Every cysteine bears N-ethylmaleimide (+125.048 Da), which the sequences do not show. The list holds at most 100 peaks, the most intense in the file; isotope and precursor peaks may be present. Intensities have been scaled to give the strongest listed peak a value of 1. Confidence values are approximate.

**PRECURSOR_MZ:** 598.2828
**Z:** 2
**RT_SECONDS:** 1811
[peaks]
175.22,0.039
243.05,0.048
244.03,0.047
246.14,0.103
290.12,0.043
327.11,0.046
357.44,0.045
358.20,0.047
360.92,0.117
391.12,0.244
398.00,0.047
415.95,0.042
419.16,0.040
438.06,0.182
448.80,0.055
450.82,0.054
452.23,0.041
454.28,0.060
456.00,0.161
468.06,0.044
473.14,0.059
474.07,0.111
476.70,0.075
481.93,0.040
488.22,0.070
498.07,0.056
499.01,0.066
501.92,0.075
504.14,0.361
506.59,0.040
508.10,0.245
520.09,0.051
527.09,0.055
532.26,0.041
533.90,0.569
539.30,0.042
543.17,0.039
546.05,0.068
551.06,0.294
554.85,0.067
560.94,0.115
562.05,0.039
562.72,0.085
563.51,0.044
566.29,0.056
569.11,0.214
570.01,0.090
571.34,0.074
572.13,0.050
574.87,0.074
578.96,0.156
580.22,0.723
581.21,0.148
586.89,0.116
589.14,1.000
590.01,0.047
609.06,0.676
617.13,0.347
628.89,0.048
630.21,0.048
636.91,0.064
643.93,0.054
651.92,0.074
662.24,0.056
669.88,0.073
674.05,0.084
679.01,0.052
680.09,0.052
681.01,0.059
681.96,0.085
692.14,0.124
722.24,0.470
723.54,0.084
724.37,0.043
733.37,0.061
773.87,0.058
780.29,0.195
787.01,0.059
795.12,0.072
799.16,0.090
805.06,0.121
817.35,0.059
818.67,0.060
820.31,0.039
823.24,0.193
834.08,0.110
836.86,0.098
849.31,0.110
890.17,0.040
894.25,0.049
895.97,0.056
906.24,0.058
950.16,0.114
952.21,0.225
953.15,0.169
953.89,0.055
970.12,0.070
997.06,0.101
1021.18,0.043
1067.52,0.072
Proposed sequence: GADN[Deamidated]GYLLTDR
Reliability: very likely
PTMs: deamidation on N4
Monoisotopic mass: 1194.5517 Da
Precursor mass error: -0.5 ppm
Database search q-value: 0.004
Precursor neutral mass: 1194.551 Da
Residues the ladder does not order: G1-A2, N4-G5
Ions assigned: 290.12 -> y2+ | 391.12 -> y3+ | 398.00 -> b5-H2O+ | 415.95 -> b5+ | 504.14 -> y4+ | 533.90 -> y9++ | 551.06 -> a6+ | 578.96 -> b6+ | 589.14 -> prec-H2O++ | 617.13 -> y5+ | 674.05 -> b7-H2O+ | 692.14 -> b7+ | 780.29 -> y6+ | 805.06 -> b8+ | 820.31 -> y7-NH3+ | 906.24 -> b9+ | 952.21 -> y8+ | 953.15 -> y8+ M+1 | 1021.18 -> b10+

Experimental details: Peptides were produced with trypsin as the protease. Fragmentation was carried out by CID, with Orbitrap Fusion Lumos as the instrument. Fragment m/z values are accurate only to about 0.5.